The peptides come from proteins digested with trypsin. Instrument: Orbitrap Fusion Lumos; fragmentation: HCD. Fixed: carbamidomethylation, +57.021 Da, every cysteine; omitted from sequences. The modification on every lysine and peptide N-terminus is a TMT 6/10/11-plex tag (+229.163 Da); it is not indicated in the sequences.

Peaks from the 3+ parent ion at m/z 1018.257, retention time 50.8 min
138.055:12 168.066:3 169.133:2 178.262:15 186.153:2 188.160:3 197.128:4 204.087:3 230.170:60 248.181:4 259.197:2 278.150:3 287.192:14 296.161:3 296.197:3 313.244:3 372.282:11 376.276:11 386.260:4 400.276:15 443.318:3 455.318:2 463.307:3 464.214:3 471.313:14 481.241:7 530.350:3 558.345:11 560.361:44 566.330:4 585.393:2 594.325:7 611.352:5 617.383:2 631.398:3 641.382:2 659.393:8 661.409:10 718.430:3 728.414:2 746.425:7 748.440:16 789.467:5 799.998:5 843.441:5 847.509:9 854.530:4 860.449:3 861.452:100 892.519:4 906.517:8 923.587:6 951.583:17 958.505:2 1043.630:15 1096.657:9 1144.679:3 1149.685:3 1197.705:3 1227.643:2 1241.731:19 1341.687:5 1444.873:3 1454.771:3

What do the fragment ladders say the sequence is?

In neutral form, the 3+ precursor at m/z 1018.257 has a mass of 3051.749 Da.

y ions: C-terminus first, starting mass water plus a proton (19.018):
y1 376.276: +357.258 = K(+229.16)
y2 463.307: +87.031 = S
y3 560.361: +97.054 = P
y4 661.409: +101.048 = T
y5 748.440: +87.031 = S
y6 847.509: +99.069 = V
y8 1043.630: +196.121 = a gap (could be P + V, in either order)
y9 1144.679: +101.049 = T
y10 1241.731: +97.052 = P
The whole peptide (MH+) lies 1811.03 above the last y ion, matching a gap (residues unknown)

b ladder (N-terminus first), start = proton (1.007):
b1 287.192: +286.185 = G with the terminal +229.16
b2 400.276: +113.084 = L/I
b3 471.313: +71.037 = A
b4 558.345: +87.032 = S
b5 659.393: +101.048 = T
b6 746.425: +87.032 = S
b7 861.452: +115.027 = D
b8 958.505: +97.053 = P
b ion 1227.643: +269.138 = a gap (residues unknown)
b ion 1341.687: +114.044 = N
b ion 1454.771: +113.084 = L/I

Given the precursor mass, the b ion at 1454.771 and the y ion at 1241.731 break bonds that are 357.26 apart: K(+229.16)

These steps get as far as GLASTSDP<269.138>NLKPT<196.121>VSTPSK, leaving the gaps open. Any L could be I.

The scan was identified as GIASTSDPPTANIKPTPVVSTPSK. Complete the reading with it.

Gap 269.138 -> PTA (269.138)
Gap 196.121 -> PV (196.121)
The whole peptide comes to 3051.742 Da, against 3051.749 measured.

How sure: 99%
Annotation: 376.276 y1 | 463.307 y2 | 560.361 y3 | 661.409 y4 | 748.440 y5 | 847.509 y6 | 1043.630 y8 | 1144.679 y9 | 1241.731 y10 | 799.998 y11^2 | 1096.657 y17^2 | 287.192 b1 | 400.276 b2 | 471.313 b3 | 558.345 b4 | 659.393 b5 | 746.425 b6 | 861.452 b7 | 958.505 b8 | 1227.643 b11 | 1341.687 b12 | 1454.771 b13 | 906.517 b14^2 | 641.382 b5-H2O | 728.414 b6-H2O | 843.441 b7-H2O | 259.197 a1 | 372.282 a2 | 443.318 a3 | 530.350 a4 | 631.398 a5 | 718.430 a6 | 169.133 int. PV-CO | 197.128 int. PV | 278.150 int. PPT-H2O | 296.161 int. PPT | 296.197 int. PVV | 455.318 int. KP | 481.241 int. PPTAN | 585.393 int. NIK | 594.325 int. PPTANI | 854.530 int. PTANIK | 230.170 cleaved tag